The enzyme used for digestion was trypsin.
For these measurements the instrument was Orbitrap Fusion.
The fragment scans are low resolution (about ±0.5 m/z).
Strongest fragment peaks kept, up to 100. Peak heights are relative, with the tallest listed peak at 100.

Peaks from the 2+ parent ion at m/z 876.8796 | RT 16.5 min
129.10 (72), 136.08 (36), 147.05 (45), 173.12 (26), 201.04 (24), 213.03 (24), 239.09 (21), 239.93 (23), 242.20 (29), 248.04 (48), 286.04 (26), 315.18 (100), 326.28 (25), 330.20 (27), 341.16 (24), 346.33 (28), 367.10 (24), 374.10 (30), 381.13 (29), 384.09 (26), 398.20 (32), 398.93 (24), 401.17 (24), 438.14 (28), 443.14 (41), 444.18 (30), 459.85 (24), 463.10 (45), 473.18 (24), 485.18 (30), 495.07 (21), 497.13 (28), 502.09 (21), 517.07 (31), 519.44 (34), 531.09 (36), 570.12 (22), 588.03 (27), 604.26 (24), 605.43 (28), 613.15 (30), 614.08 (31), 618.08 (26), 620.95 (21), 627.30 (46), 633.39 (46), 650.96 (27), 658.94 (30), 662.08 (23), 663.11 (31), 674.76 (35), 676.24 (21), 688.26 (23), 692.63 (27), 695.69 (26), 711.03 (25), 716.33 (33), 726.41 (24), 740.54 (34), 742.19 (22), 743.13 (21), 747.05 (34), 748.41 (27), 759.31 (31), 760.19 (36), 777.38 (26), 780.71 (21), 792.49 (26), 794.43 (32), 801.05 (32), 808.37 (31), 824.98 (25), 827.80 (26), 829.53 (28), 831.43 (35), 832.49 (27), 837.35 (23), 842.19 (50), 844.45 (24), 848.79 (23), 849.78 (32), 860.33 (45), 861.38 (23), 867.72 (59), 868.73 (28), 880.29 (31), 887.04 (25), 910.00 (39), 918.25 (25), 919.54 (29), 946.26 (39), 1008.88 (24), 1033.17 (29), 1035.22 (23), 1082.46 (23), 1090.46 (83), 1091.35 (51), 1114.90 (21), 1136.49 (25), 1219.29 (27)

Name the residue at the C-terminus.
That is lysine (K).

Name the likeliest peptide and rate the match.
SC(+57.02)GSASLGDSDGAC(+57.02)LPAK (confidence 0.99)

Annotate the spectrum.
y1-H2O 129.10
y1 147.05
y2-NH3 201.04
b2 248.04
y3 315.18
b4-H2O 374.10
y9++ 459.85
b5 463.10
b7 663.11
y7 716.33
y8 831.43
prec-H2O++ 867.72
y11 1090.46
y11 isotope 1091.35

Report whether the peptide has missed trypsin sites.
No, none.